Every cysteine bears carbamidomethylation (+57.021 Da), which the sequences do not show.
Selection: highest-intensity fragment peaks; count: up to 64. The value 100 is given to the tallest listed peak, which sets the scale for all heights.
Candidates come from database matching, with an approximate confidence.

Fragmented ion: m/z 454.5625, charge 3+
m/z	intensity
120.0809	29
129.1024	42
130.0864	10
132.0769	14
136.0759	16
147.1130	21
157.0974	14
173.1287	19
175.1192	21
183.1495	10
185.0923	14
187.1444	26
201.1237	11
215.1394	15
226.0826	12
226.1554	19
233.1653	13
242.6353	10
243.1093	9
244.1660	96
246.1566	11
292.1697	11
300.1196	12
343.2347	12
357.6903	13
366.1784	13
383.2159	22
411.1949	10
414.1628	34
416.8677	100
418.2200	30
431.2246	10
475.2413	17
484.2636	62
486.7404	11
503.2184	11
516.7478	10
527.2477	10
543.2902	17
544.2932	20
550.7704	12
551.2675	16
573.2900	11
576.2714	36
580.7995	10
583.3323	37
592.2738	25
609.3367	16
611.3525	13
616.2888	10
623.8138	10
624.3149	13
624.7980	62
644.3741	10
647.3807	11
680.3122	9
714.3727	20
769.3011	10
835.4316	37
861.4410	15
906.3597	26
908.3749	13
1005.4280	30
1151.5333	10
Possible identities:
1. IPSDNPEEHVPK 0.99
Modifications: none; Elemental formula: C59H92N16O21; Precursor mass error: +2.5 ppm; Cleavages seen: 8 of 11; Source protein: Activity-dependent neuroprotector homeobox protein (Adnp, G3HEU6); Organism: Cricetulus griseus
Ion assignments:
| m/z | ion |
|---|---|
| 147.11 | y1 |
| 244.17 | y2 |
| 343.23 | y3 |
| 609.34 | y5 |
| 835.43 | y7 |
| 418.22 | y7(2+) |
| 475.24 | y8(2+) |
| 1151.53 | y10 |
| 576.27 | y10(2+) |
| 624.80 | y11(2+) |
| 416.87 | y11(3+) |
| 527.25 | b5 |
| 129.10 | y1-18 |
| 130.09 | y1-17 |
| 226.16 | y2-18 |
| 616.29 | y11-17(2+) |
| 183.15 | a2 |
| 300.12 | int. PSD |
| 366.18 | int. EHV |
| 414.16 | int. PSDN |
| 592.27 | int. PEEHV |
Probable co-eluting peptide: NQQEFMVTHAR, 3+, precursor 454.22. Ions: y1 175.12, b2 243.11, y2 246.16, y3 383.22, y4 484.26, y5 583.33, y6 714.37, y7 861.44

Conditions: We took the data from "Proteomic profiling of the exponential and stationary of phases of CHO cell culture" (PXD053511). The sample derives from Cricetulus griseus. Conditions of this sample: strain: CHO-K1GS (non-antibody producing); material: cell pellet; medium: CD FortiCHO with 4 mM L-glutamine; treatment: cycloheximide before harvest; dose: 100 µg/ml for 5 min; time: 96 h (exponential phase). Enzyme used for proteolysis: trypsin. Instrument: Orbitrap Eclipse, HCD.